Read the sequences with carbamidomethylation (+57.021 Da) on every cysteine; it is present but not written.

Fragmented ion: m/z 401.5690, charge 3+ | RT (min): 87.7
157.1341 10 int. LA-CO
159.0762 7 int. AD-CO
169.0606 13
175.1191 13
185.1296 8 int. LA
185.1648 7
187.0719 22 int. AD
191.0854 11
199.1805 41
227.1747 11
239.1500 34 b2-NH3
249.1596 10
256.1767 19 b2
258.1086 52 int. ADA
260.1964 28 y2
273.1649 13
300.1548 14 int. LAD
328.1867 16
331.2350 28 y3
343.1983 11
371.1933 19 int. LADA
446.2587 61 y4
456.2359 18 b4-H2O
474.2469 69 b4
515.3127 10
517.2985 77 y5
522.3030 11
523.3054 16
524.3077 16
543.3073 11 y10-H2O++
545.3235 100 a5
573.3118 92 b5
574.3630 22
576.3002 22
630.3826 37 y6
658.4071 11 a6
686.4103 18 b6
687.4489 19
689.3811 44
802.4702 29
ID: VRMSVLADALK (confidence 0.99)
Molecular formula: C52H95N15O15S
Theoretical neutral mass: 1201.6853 Da
Intensity explained: 69%
Bond coverage: 7 of 10
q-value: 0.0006
Neutral mass: 1201.685 Da

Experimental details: The peptides result from digestion with trypsin. The mass spectrometer used for acquisition was Q Exactive.